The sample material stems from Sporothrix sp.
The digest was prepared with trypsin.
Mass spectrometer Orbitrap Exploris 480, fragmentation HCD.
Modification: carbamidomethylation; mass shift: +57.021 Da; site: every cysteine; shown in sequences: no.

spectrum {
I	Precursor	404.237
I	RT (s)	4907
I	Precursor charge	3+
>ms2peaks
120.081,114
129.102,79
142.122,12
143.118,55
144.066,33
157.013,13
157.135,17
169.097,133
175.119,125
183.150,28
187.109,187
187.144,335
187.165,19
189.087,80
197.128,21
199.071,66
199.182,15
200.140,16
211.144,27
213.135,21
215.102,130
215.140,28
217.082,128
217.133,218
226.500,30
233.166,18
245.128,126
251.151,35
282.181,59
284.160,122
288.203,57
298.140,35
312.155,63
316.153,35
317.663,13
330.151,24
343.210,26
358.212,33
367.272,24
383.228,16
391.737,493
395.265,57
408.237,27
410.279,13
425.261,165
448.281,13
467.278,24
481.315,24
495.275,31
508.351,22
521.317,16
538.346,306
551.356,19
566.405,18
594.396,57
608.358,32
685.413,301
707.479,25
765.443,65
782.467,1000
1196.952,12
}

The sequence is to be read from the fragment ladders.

The uncharged mass of the precursor at m/z 404.237 (3+) is 1209.689 Da.

The y series is read from the C-terminus and starts from water plus a proton (19.018):
y1 175.119: +156.101 = R
y2 288.203: +113.084 = L/I
y3 425.261: +137.058 = H
y4 538.346: +113.085 = L/I
y5 685.413: +147.067 = F
y6 782.467: +97.054 = P
The gap from the last y ion to the whole peptide (MH+) is 428.23, which corresponds to an unassigned stretch

b ions in order from the N-terminus, measured from a proton (1.007):
b2 215.102: +214.095 = maybe D + V; order not shown
b3 316.153: +101.051 = T

b 316.153 plus y 782.467 differs from the neutral mass plus two protons by 113.08 = L/I

Combined: <214.095>TLPFLHLR. These steps give only the mass of each gap. I and L are not distinguished.

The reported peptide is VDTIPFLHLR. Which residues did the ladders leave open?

- VD: calculated 214.095, observed 214.095
The peptide's calculated mass is 1209.687 Da.

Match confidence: 99%
What each peak is: 120.08 is F immonium; 175.12 is y1; 183.15 is int. IP-CO; 187.11 is a2; 187.14 is int. TI-CO; 189.09 is int. DT-CO; 197.13 is int. TI-H2O; 199.07 is int. DT-H2O; 211.14 is int. IP; 213.14 is y3 2+; 215.10 is b2; 215.14 is int. TI; 217.08 is int. DT; 217.13 is int. PF-CO; 245.13 is int. PF; 251.15 is int. LH; 288.20 is y2; 298.14 is b3-H2O; 316.15 is b3; 343.21 is y5 2+; 358.21 is int. IPF; 383.23 is y6-NH3 2+; 391.74 is y6 2+; 408.24 is y3-NH3; 425.26 is y3; 448.28 is y7 2+; 495.28 is int. PFLH; 521.32 is y4-NH3; 538.35 is y4; 608.36 is int. PFLHL; 685.41 is y5; 765.44 is y6-NH3; 782.47 is y6